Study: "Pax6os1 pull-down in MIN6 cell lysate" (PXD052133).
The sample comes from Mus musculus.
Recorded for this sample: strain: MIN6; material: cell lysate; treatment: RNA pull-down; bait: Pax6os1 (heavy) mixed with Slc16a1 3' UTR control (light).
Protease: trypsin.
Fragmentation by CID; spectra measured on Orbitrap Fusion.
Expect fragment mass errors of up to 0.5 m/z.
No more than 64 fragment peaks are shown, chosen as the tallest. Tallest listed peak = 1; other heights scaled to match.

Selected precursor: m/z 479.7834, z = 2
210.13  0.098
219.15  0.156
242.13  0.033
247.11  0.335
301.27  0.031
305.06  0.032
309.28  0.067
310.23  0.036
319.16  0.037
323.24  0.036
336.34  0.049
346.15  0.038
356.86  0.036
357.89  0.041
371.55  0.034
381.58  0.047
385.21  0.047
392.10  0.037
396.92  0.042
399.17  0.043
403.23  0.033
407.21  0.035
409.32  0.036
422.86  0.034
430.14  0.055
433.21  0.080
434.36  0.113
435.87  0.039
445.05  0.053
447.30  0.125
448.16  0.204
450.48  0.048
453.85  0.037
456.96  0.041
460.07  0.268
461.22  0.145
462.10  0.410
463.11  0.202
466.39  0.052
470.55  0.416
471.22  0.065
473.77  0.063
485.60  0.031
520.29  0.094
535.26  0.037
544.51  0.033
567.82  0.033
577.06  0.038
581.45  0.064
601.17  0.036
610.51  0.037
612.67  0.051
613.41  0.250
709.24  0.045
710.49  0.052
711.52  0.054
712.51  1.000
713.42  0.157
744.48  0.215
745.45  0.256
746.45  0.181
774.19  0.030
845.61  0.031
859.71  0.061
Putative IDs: {"VFVESVLR(+10.01)": "95%"}
Formula: C38[13C]6H73N7[15N]4O12; Calculated mass: 957.5523 Da; Precursor mass error: -0.0 ppm; Neutral mass: 957.552 Da; Order not fixed by the main ion series: V1-F2, E4-R8
Interpreted peaks:
210.13  0.098 (n/a)
219.15  0.156 (a2)
242.13  0.033 (n/a)
247.11  0.335 (b2)
301.27  0.031 (n/a)
305.06  0.032 (n/a)
309.28  0.067 (n/a)
310.23  0.036 (n/a)
319.16  0.037 (n/a)
323.24  0.036 (n/a)
336.34  0.049 (n/a)
346.15  0.038 (b3)
356.86  0.036 (n/a)
357.89  0.041 (n/a)
371.55  0.034 (n/a)
381.58  0.047 (n/a)
385.21  0.047 (n/a)
392.10  0.037 (n/a)
396.92  0.042 (n/a)
399.17  0.043 (n/a)
403.23  0.033 (n/a)
407.21  0.035 (n/a)
409.32  0.036 (n/a)
422.86  0.034 (n/a)
430.14  0.055 (n/a)
433.21  0.080 (n/a)
434.36  0.113 (n/a)
435.87  0.039 (n/a)
445.05  0.053 (n/a)
447.30  0.125 (a4)
448.16  0.204 (n/a)
450.48  0.048 (n/a)
453.85  0.037 (n/a)
456.96  0.041 (n/a)
460.07  0.268 (n/a)
461.22  0.145 (n/a)
462.10  0.410 (n/a)
463.11  0.202 (n/a)
466.39  0.052 (y4-18)
470.55  0.416 (prec-18^2+)
471.22  0.065 (n/a)
473.77  0.063 (n/a)
485.60  0.031 (n/a)
520.29  0.094 (n/a)
535.26  0.037 (n/a)
544.51  0.033 (n/a)
567.82  0.033 (n/a)
577.06  0.038 (n/a)
581.45  0.064 (n/a)
601.17  0.036 (n/a)
610.51  0.037 (n/a)
612.67  0.051 (n/a)
613.41  0.250 (y5)
709.24  0.045 (n/a)
710.49  0.052 (n/a)
711.52  0.054 (n/a)
712.51  1.000 (y6)
713.42  0.157 (y6 13C)
744.48  0.215 (n/a)
745.45  0.256 (n/a)
746.45  0.181 (n/a)
774.19  0.030 (n/a)
845.61  0.031 (n/a)
859.71  0.061 (n/a)